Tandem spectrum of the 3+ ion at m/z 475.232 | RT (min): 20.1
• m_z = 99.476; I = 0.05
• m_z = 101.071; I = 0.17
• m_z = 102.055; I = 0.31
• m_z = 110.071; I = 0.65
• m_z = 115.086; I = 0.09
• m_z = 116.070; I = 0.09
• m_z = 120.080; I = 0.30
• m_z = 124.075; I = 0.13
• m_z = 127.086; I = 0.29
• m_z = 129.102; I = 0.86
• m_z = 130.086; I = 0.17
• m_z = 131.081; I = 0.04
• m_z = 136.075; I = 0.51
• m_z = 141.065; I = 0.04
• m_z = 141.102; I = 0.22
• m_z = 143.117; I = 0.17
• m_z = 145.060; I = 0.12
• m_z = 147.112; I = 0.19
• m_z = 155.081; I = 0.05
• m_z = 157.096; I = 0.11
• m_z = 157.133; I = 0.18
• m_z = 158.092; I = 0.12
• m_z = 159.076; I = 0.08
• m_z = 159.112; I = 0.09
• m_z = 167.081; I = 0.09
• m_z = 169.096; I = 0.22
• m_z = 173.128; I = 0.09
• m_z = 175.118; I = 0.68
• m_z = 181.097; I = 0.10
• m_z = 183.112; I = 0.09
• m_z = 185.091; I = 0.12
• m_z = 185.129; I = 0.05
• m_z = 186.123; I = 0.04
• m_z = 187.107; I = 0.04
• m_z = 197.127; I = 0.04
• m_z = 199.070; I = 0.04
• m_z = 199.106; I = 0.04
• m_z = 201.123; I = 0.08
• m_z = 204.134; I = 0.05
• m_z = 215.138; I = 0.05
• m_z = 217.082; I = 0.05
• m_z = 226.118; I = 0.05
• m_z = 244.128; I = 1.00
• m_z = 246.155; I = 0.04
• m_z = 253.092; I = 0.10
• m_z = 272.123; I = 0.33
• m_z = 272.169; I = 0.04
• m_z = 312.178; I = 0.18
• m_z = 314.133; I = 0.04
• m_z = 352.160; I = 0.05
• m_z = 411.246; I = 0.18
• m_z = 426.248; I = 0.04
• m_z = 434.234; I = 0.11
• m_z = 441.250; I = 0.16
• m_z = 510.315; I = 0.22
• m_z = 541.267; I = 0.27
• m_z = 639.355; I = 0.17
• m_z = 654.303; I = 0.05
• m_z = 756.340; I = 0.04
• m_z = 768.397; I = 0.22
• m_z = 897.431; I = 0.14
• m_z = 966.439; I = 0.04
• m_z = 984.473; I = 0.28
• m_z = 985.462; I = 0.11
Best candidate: (+57.02)-DVAPSEEEVVHR
Chance of being right: 0.40
Next best: D(+57.02)VAPSEEEVVHR (0.35)
Too few site-determining ions to place the modification firmly.
Neutral mass: 1422.674 Da
Fragment matches under the best match:
• m_z = 99.476; I = 0.05; annotation = unknown
• m_z = 101.071; I = 0.17; annotation = unknown
• m_z = 102.055; I = 0.31; annotation = imm(E)
• m_z = 110.071; I = 0.65; annotation = imm(H)
• m_z = 115.086; I = 0.09; annotation = unknown
• m_z = 116.070; I = 0.09; annotation = unknown
• m_z = 120.080; I = 0.30; annotation = unknown
• m_z = 124.075; I = 0.13; annotation = unknown
• m_z = 127.086; I = 0.29; annotation = unknown
• m_z = 129.102; I = 0.86; annotation = unknown
• m_z = 130.086; I = 0.17; annotation = unknown
• m_z = 131.081; I = 0.04; annotation = unknown
• m_z = 136.075; I = 0.51; annotation = unknown
• m_z = 141.065; I = 0.04; annotation = unknown
• m_z = 141.102; I = 0.22; annotation = int(AP-CO)
• m_z = 143.117; I = 0.17; annotation = unknown
• m_z = 145.060; I = 0.12; annotation = a1
• m_z = 147.112; I = 0.19; annotation = unknown
• m_z = 155.081; I = 0.05; annotation = unknown
• m_z = 157.096; I = 0.11; annotation = int(PS-CO)
• m_z = 157.133; I = 0.18; annotation = unknown
• m_z = 158.092; I = 0.12; annotation = y1-NH3
• m_z = 159.076; I = 0.08; annotation = unknown
• m_z = 159.112; I = 0.09; annotation = unknown
• m_z = 167.081; I = 0.09; annotation = int(PS-H2O)
• m_z = 169.096; I = 0.22; annotation = int(AP)
• m_z = 173.128; I = 0.09; annotation = unknown
• m_z = 175.118; I = 0.68; annotation = y1
• m_z = 181.097; I = 0.10; annotation = unknown
• m_z = 183.112; I = 0.09; annotation = unknown
• m_z = 185.091; I = 0.12; annotation = int(PS)
• m_z = 185.129; I = 0.05; annotation = unknown
• m_z = 186.123; I = 0.04; annotation = unknown
• m_z = 187.107; I = 0.04; annotation = unknown
• m_z = 197.127; I = 0.04; annotation = unknown
• m_z = 199.070; I = 0.04; annotation = int(SE-H2O)
• m_z = 199.106; I = 0.04; annotation = unknown
• m_z = 201.123; I = 0.08; annotation = unknown
• m_z = 204.134; I = 0.05; annotation = unknown
• m_z = 215.138; I = 0.05; annotation = unknown
• m_z = 217.082; I = 0.05; annotation = int(SE)
• m_z = 226.118; I = 0.05; annotation = unknown
• m_z = 244.128; I = 1.00; annotation = a2
• m_z = 246.155; I = 0.04; annotation = unknown
• m_z = 253.092; I = 0.10; annotation = unknown
• m_z = 272.123; I = 0.33; annotation = b2
• m_z = 272.169; I = 0.04; annotation = unknown
• m_z = 312.178; I = 0.18; annotation = y2
• m_z = 314.133; I = 0.04; annotation = int(PSE)
• m_z = 352.160; I = 0.05; annotation = unknown
• m_z = 411.246; I = 0.18; annotation = y3
• m_z = 426.248; I = 0.04; annotation = unknown
• m_z = 434.234; I = 0.11; annotation = unknown
• m_z = 441.250; I = 0.16; annotation = unknown
• m_z = 510.315; I = 0.22; annotation = y4
• m_z = 541.267; I = 0.27; annotation = y9^2
• m_z = 639.355; I = 0.17; annotation = y5
• m_z = 654.303; I = 0.05; annotation = unknown
• m_z = 756.340; I = 0.04; annotation = unknown
• m_z = 768.397; I = 0.22; annotation = y6
• m_z = 897.431; I = 0.14; annotation = y7
• m_z = 966.439; I = 0.04; annotation = unknown
• m_z = 984.473; I = 0.28; annotation = y8
• m_z = 985.462; I = 0.11; annotation = unknown

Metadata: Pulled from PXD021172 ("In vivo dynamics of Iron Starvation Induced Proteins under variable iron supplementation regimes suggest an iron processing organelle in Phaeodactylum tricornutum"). Sample from Phaeodactylum tricornutum. The proteins had been digested by trypsin. The mass spectrometer used for acquisition was Q Exactive Plus.